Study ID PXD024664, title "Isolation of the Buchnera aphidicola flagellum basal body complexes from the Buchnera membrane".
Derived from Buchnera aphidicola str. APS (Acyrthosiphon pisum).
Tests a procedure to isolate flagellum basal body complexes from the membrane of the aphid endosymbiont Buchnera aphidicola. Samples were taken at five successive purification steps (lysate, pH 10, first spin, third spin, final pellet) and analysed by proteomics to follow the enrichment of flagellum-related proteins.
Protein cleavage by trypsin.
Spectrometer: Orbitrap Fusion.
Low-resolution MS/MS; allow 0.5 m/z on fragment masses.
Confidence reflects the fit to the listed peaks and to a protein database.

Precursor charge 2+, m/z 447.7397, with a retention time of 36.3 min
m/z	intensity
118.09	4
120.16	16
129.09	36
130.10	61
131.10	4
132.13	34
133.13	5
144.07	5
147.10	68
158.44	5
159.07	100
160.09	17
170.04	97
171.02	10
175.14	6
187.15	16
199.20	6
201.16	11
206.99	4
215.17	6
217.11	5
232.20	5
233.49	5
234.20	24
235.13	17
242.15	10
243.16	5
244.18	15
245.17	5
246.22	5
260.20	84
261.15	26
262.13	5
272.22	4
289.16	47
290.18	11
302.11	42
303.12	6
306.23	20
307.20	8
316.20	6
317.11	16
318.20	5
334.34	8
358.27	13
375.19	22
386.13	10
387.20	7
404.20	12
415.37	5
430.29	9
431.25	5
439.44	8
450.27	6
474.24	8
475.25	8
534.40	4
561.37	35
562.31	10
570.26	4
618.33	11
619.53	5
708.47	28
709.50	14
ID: WFSVDIK - almost certain
Calculated mass: 893.4647 Da
Error: +0.2 ppm
Share of listed intensity explained: 39%
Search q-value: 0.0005
Fragment matches: 120.16 [F immonium], 129.09 [y1-H2O], 130.10 [y1-NH3], 147.10 [y1], 242.15 [y2-H2O], 260.20 [y2], 306.23 [a2], 316.20 [b2-H2O], 358.27 [y3-NH3], 375.19 [y3], 474.24 [y4], 561.37 [y5], 562.31 [y5 iso1], 708.47 [y6], 709.50 [y6 iso1]